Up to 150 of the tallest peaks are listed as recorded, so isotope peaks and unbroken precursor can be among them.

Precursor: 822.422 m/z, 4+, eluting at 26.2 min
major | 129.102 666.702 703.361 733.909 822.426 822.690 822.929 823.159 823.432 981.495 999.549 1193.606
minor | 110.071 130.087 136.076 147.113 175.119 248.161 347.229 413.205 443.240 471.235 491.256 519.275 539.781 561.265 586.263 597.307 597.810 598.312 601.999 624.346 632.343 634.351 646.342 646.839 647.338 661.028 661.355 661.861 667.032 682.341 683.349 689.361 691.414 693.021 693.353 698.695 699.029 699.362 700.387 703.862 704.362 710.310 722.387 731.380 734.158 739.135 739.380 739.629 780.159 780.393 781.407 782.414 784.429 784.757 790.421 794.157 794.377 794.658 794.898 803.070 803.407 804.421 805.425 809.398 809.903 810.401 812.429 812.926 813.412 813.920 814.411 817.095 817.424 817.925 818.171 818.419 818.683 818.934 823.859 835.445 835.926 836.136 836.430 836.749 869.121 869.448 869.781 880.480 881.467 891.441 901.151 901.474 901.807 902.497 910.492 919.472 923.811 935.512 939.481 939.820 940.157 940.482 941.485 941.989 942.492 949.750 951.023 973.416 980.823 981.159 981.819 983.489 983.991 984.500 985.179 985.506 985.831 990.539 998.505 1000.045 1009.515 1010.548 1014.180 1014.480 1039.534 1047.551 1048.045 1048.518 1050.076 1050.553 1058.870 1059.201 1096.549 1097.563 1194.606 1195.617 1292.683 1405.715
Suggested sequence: IGYHDWIRLHNPDYGKKPSEVVYGDVTK (99%)
Mods: none; Chemical formula: C151H224N40O43; Protein's organism: Akkermansia muciniphila; Order not fixed by the main ion series: I1-G2, W6-H10, P12-D13, Y14-K16, G24-D25
Peak annotations: 147.113 is y1; 248.161 is y2; 347.229 is y3; 519.275 is y5; 682.341 is y6; 781.407 is y7; 880.480 is y8; 1009.515 is y9; 1096.549 is y10; 1193.606 is y11; 597.307 is y11^2; 661.355 is y12^2; 835.445 is y15^2; 941.485 is y17^2; 998.505 is y18^2; 901.151 is y23^3; 939.481 is y24^3; 985.179 is y25^3; 739.135 is y25^4; 1039.534 is y26^3; 471.235 is b4; 586.263 is b5; 646.342 is b10^2; 1405.715 is b11; 703.361 is b11^2; 809.398 is b13^2; 983.489 is b16^2; 698.695 is b17^3; 803.070 is b20^3; 869.121 is b22^3; 980.823 is b25^3; 129.102 is y1-H2O; 130.087 is y1-NH3; 539.781 is y10-H2O^2; 443.240 is a4; 818.171 is parent-NH3^4; 822.426 is parent^4; 413.205 is internal-PSEV; 561.265 is internal-PDYGK; 689.361 is internal-PDYGKK; 110.071 is H immonium; 136.076 is Y immonium; 597.810 is y11^2+i; 598.312 is y11^2+2i; 646.839 is b10^2+i; 647.338 is b10^2+2i; 661.861 is y12^2+i; 683.349 is y6+i; 699.029 is b17^3+i; 699.362 is b17^3+2i; 703.862 is b11^2+i; 704.362 is b11^2+2i; 739.380 is y25^4+i; 739.629 is y25^4+2i; 782.414 is y7+i; 803.407 is b20^3+i; 809.903 is b13^2+i; 810.401 is b13^2+2i; 818.419 is parent-NH3^4+i; 869.448 is b22^3+i; 869.781 is b22^3+2i; 939.820 is y24^3+i; 940.157 is y24^3+2i; 941.989 is y17^2+i; 942.492 is y17^2+2i; 981.159 is b25^3+i; 981.495 is b25^3+2i; 983.991 is b16^2+i; 984.500 is b16^2+2i; 985.506 is y25^3+i; 985.831 is y25^3+2i; 1194.606 is y11+i; 1195.617 is y11+2i

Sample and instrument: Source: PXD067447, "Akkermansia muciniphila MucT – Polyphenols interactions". The origin of the sample is Akkermansia muciniphila ATCC BAA-835. For digestion, trypsin was used. The peptide ions were fragmented by HCD; the mass spectrometer was Orbitrap Exploris 480.